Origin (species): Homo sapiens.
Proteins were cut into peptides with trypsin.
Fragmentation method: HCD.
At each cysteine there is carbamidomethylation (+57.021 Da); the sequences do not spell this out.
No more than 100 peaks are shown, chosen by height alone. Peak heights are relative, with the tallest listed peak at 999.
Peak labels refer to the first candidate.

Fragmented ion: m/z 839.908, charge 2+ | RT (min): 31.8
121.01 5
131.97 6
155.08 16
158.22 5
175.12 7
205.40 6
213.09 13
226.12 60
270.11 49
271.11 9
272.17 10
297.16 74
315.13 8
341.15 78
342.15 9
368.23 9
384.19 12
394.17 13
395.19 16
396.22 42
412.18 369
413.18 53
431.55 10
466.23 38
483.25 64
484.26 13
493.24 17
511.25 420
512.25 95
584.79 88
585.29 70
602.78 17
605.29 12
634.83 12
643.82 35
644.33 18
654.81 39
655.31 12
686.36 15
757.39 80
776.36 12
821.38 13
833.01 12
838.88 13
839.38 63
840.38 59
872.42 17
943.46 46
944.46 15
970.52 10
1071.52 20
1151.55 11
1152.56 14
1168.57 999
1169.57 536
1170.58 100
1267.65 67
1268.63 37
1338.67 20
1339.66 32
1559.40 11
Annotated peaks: 175.12 is y1 +R; 272.17 is y2 +P; 686.36 is y6; 757.39 is y7 +A; 872.42 is y8 +N[+0.9840]; 943.46 is y9 +A; 1071.52 is y11 +GA; 1168.57 is y12 +P; 584.79 is y12(2+); 1267.65 is y13 +V; 1338.67 is y14 +A; 213.09 is b2 +DP; 270.11 is b3 +G; 341.15 is b4 +A; 412.18 is b5 +A; 511.25 is b6 +V; 1151.55 is b14; 394.17 is b5-H2O; 493.24 is b6-H2O; 384.19 is a5; 483.25 is a6; 155.08 is int PG; 226.12 is int QP; 297.16 is int PGAA; 315.13 is int GAAN[+0.9840]; 396.22 is int PGAAV; 271.11 is b3+i; 342.15 is b4+i; 413.18 is b5+i; 484.26 is a6+i; 512.25 is b6+i; 585.29 is y12(2+)+i; 944.46 is y9+i; 1152.56 is b14+i; 1169.57 is y12+i; 1170.58 is y12+2i
Top hit: DPGAAVPGAAN[+0.9840]ASAQQPR, 98%
Elemental formula: C69H111N23O26
Share of listed intensity explained: 87%
Bond coverage: 13 of 17
From protein: Protein-lysine 6-oxidase (LOX, P28300)
Location: 71-88
Neutral mass: 1677.801 Da